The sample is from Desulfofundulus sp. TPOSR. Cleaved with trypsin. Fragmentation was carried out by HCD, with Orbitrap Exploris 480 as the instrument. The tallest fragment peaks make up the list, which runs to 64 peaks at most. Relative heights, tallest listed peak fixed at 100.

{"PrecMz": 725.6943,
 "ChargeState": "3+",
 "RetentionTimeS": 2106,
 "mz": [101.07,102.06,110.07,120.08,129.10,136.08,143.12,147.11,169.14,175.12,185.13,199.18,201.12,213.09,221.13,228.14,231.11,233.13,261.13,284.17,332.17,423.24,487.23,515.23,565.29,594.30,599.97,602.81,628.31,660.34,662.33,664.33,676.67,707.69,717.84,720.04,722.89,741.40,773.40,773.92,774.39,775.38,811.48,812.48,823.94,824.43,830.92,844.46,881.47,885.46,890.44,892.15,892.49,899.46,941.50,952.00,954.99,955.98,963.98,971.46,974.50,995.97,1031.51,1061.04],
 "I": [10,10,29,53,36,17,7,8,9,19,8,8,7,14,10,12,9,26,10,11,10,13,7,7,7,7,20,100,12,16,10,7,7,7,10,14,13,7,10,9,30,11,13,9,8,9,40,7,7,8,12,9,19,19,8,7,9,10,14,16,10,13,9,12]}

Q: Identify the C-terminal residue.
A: Arginine, R.

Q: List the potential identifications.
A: FTEHLIDDYRLAYDTFR (almost certain)

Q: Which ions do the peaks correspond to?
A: imm E 102.06 | imm H 110.07 | imm F 120.08 | imm Y 136.08 | y1 175.12 | int LA 185.13 | a2 221.13 | b2-H2O 231.11 | y4-NH3^2+ 261.13 | y3 423.24 | a4 487.23 | b4 515.23 | y9-NH3^2+ 594.30 | y9^2+ 602.81 | b5 628.31 | y10^2+ 660.34 | y16^3+ 676.67 | y11^2+ 717.84 | b6 741.40 | y12^2+ 774.39 | y13^2+ 830.92 | y7 885.46 | y14-H2O^2+ 890.44 | y14^2+ 899.46 | y15-H2O^2+ 954.99 | y15^2+ 963.98 | b8 971.46